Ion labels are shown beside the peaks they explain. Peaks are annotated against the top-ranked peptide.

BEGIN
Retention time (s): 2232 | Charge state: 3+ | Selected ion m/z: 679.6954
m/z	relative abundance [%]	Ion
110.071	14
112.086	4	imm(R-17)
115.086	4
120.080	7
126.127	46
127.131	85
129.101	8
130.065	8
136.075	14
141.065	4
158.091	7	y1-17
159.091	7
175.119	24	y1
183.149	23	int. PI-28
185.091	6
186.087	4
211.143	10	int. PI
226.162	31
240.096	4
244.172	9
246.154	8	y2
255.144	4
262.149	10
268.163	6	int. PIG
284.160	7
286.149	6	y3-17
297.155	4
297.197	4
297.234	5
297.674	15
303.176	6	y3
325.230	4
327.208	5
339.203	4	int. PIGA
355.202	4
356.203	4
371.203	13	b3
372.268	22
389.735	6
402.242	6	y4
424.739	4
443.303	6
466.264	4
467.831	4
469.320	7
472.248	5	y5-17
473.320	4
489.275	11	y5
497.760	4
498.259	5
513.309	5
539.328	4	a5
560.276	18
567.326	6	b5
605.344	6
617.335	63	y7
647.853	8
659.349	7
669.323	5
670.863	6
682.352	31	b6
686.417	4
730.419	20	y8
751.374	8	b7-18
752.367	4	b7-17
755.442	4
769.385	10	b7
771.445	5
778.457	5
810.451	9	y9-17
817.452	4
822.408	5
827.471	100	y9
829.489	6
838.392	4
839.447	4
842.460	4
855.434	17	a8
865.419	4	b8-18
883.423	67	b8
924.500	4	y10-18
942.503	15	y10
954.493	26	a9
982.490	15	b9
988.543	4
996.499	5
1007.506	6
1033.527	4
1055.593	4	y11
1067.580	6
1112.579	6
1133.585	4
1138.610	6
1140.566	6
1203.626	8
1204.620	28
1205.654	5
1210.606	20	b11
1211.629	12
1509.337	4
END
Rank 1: VDRPVDSNVLDPIGASVGAR [0.99]
Mods: none
Molecular formula: C86H145N27O30
Share of listed intensity explained: 49%
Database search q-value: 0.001
From protein: D-3-phosphoglycerate dehydrogenase (KCV87_25830, A0AA45L3R7)
Position in protein: 505-524
Organism: Actinosynnema pretiosum
Measured neutral mass: 2036.064 Da
Residues whose order the peaks leave open: V1-R3, P4-V5, G14-A15

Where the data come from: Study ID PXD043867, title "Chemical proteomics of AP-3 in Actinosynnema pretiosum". Sampled organism(s): Actinosynnema pretiosum. The sample: strain: ATCC 31280; material: mycelium cell lysate; genotype: wild type; extract: photoaffinity probe pull-down, streptavidin enrichment; tmt mix: dead-YNE control probe (126) and QG-YNE AP-3 probe (127). Digested with trypsin. Fragmentation was carried out by HCD, with Orbitrap Fusion Lumos as the instrument.